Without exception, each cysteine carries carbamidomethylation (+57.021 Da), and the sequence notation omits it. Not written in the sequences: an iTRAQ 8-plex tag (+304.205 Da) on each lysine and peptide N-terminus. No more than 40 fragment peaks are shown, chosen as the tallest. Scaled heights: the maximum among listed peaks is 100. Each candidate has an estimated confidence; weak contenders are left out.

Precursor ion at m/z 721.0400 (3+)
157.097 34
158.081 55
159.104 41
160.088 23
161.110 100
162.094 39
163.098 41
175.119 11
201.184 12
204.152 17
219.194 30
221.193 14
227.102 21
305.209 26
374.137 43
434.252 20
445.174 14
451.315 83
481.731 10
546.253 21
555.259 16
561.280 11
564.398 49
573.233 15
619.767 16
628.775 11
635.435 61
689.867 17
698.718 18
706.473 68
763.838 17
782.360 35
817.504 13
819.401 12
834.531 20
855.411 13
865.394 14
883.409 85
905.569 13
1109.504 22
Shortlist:
1. ESGGM(ox)TPEM(ox)AQAAIK, high, 99%
PTMs: oxidation on M5 and oxidation on M9; Calculated monoisotopic mass: 2160.1016 Da; Precursor error: -1.6 ppm; Share of listed intensity explained: 52%; Bond coverage: 10 of 14; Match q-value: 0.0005; Protein's organism: Phaeodactylum tricornutum; Neutral mass: 2160.098 Da; Order taken from the database: S2-M5, P7-E8
Assignments:
157.097 34 n/a
158.081 55 n/a
159.104 41 n/a
160.088 23 n/a
161.110 100 n/a
162.094 39 n/a
163.098 41 n/a
175.119 11 n/a
201.184 12 n/a
204.152 17 n/a
219.194 30 n/a
221.193 14 n/a
227.102 21 int(PE)
305.209 26 whole tag
374.137 43 int(PEM(ox))
434.252 20 b1
445.174 14 int(PEM(ox)A)
451.315 83 y1
481.731 10 n/a
546.253 21 n/a
555.259 16 n/a
561.280 11 n/a
564.398 49 y2
573.233 15 int(PEM(ox)AQ)
619.767 16 n/a
628.775 11 n/a
635.435 61 y3
689.867 17 n/a
698.718 18 n/a
706.473 68 y4
763.838 17 n/a
782.360 35 b5
817.504 13 y5-NH3
819.401 12 n/a
834.531 20 y5
855.411 13 a6
865.394 14 b6-H2O
883.409 85 b6
905.569 13 y6
1109.504 22 b8

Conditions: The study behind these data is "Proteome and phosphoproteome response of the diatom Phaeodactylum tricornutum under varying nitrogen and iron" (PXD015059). Sample: Phaeodactylum tricornutum. Sample details: material: cells. Proteins were cut into peptides with trypsin. Source instrument: LTQ Orbitrap Velos.